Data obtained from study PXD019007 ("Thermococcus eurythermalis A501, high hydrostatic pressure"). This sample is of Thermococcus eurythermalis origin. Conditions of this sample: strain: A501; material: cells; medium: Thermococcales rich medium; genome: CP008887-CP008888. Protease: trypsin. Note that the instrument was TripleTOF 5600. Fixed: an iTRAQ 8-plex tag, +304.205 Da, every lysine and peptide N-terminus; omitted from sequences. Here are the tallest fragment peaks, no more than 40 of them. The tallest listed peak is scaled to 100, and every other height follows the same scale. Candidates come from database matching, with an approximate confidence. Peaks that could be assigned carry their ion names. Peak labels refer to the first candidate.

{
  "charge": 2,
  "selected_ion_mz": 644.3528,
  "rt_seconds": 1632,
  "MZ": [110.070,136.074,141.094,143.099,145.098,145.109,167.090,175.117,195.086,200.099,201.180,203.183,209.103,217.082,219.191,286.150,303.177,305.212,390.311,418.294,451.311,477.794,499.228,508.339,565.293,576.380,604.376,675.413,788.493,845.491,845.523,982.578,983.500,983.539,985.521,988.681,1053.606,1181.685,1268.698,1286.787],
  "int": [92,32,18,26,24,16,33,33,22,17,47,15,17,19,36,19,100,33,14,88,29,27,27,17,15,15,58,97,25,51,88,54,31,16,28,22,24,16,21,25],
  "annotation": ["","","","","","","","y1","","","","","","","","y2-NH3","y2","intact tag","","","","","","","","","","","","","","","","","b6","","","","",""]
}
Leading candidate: TGFFLDQR - 90%
Formula: C52[13C]7H90N15[15N]O16 | Monoisotopic mass: 1286.6926 Da | Bonds covered: 2 of 7 | Protein match: rRNA methyltransferase (TEU_03280, A0A097QSK4) | Position in protein: 198-205 | Species: Thermococcus eurythermalis | Measured neutral mass: 1286.691 Da